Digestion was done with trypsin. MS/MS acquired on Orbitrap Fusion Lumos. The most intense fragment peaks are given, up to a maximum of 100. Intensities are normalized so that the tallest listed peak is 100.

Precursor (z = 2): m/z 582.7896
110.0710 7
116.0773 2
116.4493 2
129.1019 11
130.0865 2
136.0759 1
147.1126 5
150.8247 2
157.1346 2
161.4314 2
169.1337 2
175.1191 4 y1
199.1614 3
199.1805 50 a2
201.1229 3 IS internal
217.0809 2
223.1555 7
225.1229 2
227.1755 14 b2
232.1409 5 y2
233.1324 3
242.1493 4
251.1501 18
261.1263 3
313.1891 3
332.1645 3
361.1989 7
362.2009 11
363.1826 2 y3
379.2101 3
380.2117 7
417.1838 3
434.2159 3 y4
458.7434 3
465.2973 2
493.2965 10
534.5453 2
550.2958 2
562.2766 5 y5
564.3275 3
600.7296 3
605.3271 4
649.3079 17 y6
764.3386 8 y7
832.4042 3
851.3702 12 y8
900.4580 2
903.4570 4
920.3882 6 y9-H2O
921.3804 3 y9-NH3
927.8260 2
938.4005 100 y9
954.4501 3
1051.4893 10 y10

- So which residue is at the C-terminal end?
  Arginine, R.

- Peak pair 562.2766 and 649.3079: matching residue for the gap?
  They sit 87.0313 apart, and that matches serine (S) (residue mass 87.0320).

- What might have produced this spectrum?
  IISSDSQAMGR, near certain

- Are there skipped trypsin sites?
  Zero missed sites.

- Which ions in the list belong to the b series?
  b2.